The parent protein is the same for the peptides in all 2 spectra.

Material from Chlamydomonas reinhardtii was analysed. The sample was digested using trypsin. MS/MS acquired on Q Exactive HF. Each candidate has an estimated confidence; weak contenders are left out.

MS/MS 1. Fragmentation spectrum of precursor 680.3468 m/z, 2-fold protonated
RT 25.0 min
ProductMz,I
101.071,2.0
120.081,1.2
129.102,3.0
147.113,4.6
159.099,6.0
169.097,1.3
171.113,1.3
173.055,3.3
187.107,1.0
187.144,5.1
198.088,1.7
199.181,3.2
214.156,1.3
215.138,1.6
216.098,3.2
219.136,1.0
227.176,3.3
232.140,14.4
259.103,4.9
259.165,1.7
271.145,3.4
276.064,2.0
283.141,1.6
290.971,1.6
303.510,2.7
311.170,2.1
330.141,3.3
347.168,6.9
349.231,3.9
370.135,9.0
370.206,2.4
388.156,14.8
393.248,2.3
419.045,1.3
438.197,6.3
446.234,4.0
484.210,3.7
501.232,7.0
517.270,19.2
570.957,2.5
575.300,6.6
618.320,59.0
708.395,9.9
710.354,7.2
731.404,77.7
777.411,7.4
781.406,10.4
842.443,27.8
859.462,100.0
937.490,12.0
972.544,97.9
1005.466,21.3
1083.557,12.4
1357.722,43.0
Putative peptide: DGSQLQLTAVDGR 99%
Annotated peaks: [(101.071, "imm Q"), (171.113, "AV internal"), (173.055, "b2"), (187.144, "LT-CO internal"), (198.088, "SQ-H2O internal"), (215.138, "LT internal"), (216.098, "SQ internal"), (232.140, "y2"), (330.141, "y3-NH3"), (347.168, "y3"), (370.135, "b4-H2O"), (370.206, "QLQ internal"), (446.234, "y4"), (501.232, "b5"), (517.270, "y5"), (618.320, "y6"), (731.404, "y7"), (842.443, "y8-NH3"), (859.462, "y8"), (972.544, "y9")]

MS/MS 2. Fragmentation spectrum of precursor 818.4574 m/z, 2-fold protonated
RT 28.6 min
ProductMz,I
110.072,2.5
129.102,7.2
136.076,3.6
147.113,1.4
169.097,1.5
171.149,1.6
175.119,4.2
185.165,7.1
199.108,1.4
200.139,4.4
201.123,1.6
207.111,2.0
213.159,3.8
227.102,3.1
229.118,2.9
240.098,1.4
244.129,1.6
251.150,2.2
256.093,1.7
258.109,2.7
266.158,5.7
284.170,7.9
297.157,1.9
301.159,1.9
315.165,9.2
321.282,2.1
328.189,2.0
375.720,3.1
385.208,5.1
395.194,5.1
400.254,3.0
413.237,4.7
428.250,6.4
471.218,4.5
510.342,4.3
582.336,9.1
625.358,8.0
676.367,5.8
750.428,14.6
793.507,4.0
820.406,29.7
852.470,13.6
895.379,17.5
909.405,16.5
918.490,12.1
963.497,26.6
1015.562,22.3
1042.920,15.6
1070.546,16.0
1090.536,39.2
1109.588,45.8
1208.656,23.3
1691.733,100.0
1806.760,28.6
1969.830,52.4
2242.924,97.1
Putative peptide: AKDLVEQNIDILHK 99%
Annotated peaks: [(110.072, "imm H"), (129.102, "y1-H2O"), (147.113, "y1"), (200.139, "b2"), (266.158, "y2-H2O"), (284.170, "y2"), (297.157, "b3-H2O"), (315.165, "b3"), (400.254, "a4"), (428.250, "b4"), (510.342, "y4"), (625.358, "y5"), (1109.588, "y9"), (1208.656, "y10")]

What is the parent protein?
AAA+ ATPase domain-containing protein (CHLRE_12g485800v5, A8IL08).

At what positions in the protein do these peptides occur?
DGSQLQLTAVDGR (153-165), AKDLVEQNIDILHK (671-684).

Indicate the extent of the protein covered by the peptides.
Sequence coverage: 27/727 residues, 4%.